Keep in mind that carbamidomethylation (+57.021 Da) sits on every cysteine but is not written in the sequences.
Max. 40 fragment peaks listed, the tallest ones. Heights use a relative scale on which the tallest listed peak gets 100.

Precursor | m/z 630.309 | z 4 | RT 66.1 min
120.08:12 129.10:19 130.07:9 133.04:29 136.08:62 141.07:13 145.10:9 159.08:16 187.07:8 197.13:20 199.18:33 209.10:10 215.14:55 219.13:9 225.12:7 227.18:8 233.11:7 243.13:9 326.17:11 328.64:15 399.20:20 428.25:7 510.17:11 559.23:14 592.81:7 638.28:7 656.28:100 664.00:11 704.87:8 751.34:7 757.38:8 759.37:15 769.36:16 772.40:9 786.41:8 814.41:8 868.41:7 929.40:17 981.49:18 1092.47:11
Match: ELTADARELKGELYCLPCHDK
Estimated probability: 0.90
Calculated monoisotopic mass: 2517.1992 Da; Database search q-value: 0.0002; Protein: LIM and senescent cell antigen-like-containing domain protein 1 (LIMS1, P48059); Residues: 167-187; Neutral mass: 2517.207 Da
Peak annotations: [(656.28, "y5"), (136.08, "imm. Y"), (215.14, "a2"), (133.04, "imm. C(cam)"), (399.20, "y3"), (129.10, "y1-H2O"), (981.49, "b9-H2O"), (929.40, "y7"), (159.08, "AD-CO internal"), (769.36, "y6"), (328.64, "y5(2+)"), (759.37, "y19(3+)"), (559.23, "y4"), (1092.47, "y8"), (326.17, "b3-H2O"), (243.13, "b2"), (757.38, "b7"), (704.87, "b13-H2O(2+)"), (786.41, "b14-H2O(2+)"), (187.07, "AD internal"), (638.28, "y5-H2O"), (868.41, "b8-H2O"), (225.12, "b2-H2O"), (428.25, "ELKG internal"), (751.34, "y6-H2O"), (592.81, "b11(2+)")]

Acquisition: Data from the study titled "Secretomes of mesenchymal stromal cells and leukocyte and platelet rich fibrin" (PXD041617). The material is from Homo sapiens. Proteolysis: trypsin. Instrument = LTQ Orbitrap Elite; fragmentation = HCD.